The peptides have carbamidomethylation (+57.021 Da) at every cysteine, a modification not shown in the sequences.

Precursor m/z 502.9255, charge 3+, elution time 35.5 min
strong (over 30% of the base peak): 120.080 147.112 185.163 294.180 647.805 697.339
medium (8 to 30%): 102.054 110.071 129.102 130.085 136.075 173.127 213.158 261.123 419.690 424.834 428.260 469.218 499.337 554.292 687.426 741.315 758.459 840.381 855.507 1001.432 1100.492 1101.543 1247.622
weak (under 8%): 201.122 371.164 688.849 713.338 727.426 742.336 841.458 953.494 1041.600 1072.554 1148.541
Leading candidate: IVYREYEPYFK - 99%
PTMs: none
Formula: C74H103N15O19
Monoisotopic mass: 1505.7555 Da
Error: -0.5 ppm
Share of listed intensity explained: 59%
Bonds covered: 5 of 10
Protein's organism: Homo sapiens
Observed mass: 1505.755 Da
Order not fixed by the main ion series: Y3-E7, P8-Y9
Identified fragments:
imm. E	102.054
imm. F	120.080
y1-H2O	129.102
y1-NH3	130.085
imm. Y	136.075
y1	147.112
a2	185.163
b2	213.158
internal PY	261.123
y2	294.180
y4	554.292
y9^2	647.805
y10^2	697.339

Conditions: Source species: Homo sapiens. Proteins were proteolysed with trypsin. How were the ions fragmented? By HCD.